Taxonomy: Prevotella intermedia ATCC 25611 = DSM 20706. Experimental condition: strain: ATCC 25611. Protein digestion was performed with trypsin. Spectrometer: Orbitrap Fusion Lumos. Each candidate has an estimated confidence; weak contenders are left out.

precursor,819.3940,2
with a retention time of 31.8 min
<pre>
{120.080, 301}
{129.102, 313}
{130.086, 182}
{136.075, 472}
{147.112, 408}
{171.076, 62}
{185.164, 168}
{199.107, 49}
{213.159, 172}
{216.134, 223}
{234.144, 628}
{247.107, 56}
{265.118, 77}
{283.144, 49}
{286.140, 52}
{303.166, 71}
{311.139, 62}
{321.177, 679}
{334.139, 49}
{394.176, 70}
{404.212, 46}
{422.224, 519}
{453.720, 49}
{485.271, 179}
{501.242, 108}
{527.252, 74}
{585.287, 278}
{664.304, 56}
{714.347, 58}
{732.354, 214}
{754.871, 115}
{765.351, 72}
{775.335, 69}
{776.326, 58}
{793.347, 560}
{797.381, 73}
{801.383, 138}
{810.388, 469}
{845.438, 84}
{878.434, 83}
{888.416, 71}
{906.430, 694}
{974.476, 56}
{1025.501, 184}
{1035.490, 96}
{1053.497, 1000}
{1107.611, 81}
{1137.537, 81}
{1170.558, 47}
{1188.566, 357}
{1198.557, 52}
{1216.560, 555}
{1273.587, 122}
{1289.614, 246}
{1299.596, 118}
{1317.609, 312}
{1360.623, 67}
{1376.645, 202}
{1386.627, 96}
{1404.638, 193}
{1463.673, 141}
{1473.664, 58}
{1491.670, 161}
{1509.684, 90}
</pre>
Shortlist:
1) ETNRYQ(deam)IFYTSSK (almost certain)
Modifications: deamidation on Q6
Chemical formula: C73H108N18O25
Precursor mass error: +0.1 ppm
Explained intensity: 89%
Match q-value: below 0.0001
Measured neutral mass: 1636.773 Da
Residues the ladder does not order: T2-R4
Ion assignments:
147.112 y1+
234.144 y2+
321.177 y3+
422.224 y4+
585.287 y5+
732.354 y6+
845.438 y7+
974.476 y8+
1137.537 y9+
754.871 y12++
501.242 b4+
664.304 b5+
793.347 b6+
906.430 b7+
453.720 b7++
1053.497 b8+
527.252 b8++
1216.560 b9+
1317.609 b10+
1404.638 b11+
1491.670 b12+
129.102 y1-H2O+
130.086 y1-NH3+
216.134 y2-H2O+
303.166 y3-H2O+
404.212 y4-H2O+
714.347 y6-H2O+
775.335 b6-H2O+
776.326 b6-NH3+
888.416 b7-H2O+
1035.490 b8-H2O+
1198.557 b9-H2O+
1299.596 b10-H2O+
1386.627 b11-H2O+
1473.664 b12-H2O+
765.351 a6+
878.434 a7+
1025.501 a8+
1188.566 a9+
1289.614 a10+
1376.645 a11+
1463.673 a12+
810.388 parent-H2O++
247.107 int YT-H2O
265.118 int YT
283.144 int FY-CO
311.139 int FY
120.080 imm. F
136.075 imm. Y